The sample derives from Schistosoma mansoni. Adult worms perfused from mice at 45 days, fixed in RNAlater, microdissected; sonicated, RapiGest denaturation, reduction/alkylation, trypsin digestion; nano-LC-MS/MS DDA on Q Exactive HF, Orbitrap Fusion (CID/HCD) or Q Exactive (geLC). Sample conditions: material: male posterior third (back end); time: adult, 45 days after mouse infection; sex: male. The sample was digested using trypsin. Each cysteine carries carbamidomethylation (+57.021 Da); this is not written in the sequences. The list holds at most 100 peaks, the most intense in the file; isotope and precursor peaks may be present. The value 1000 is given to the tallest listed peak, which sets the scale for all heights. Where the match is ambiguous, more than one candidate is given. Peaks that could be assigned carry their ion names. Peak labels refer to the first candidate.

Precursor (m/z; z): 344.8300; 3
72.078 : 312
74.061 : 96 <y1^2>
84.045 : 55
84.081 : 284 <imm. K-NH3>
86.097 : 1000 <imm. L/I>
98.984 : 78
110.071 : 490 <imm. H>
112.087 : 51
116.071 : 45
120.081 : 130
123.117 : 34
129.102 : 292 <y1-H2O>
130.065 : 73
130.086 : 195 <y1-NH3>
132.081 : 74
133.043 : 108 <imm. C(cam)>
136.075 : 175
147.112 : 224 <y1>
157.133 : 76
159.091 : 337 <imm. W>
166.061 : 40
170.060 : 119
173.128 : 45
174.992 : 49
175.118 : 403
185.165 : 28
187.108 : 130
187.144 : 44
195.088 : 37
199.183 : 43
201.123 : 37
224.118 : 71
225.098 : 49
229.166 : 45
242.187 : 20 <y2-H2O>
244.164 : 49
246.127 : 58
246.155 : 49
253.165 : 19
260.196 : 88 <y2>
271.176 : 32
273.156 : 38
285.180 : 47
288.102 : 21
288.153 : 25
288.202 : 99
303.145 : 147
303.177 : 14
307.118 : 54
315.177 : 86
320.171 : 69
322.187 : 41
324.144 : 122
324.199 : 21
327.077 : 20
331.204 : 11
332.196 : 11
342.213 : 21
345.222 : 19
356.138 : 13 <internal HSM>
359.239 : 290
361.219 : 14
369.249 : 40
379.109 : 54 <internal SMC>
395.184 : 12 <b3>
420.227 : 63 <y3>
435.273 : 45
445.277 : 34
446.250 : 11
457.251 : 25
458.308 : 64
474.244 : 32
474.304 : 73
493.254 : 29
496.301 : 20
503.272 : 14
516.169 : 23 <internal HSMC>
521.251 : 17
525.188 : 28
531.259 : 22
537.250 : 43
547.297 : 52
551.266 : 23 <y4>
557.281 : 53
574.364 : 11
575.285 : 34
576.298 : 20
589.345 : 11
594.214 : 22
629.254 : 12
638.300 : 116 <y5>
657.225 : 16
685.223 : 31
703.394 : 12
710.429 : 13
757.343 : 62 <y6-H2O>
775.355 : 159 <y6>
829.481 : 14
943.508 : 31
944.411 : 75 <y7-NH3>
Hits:
- AWHSMCLK 99%
Elemental formula: C45H69N13O11S2
Mass error: +0.1 ppm
Share of listed intensity explained: 46%
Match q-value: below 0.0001
From protein: Putative crp1/csrp1/crip1 (G4VJG3)
Location: 25-32
Protein's organism: Schistosoma mansoni
Residues whose order the peaks leave open: A1-W2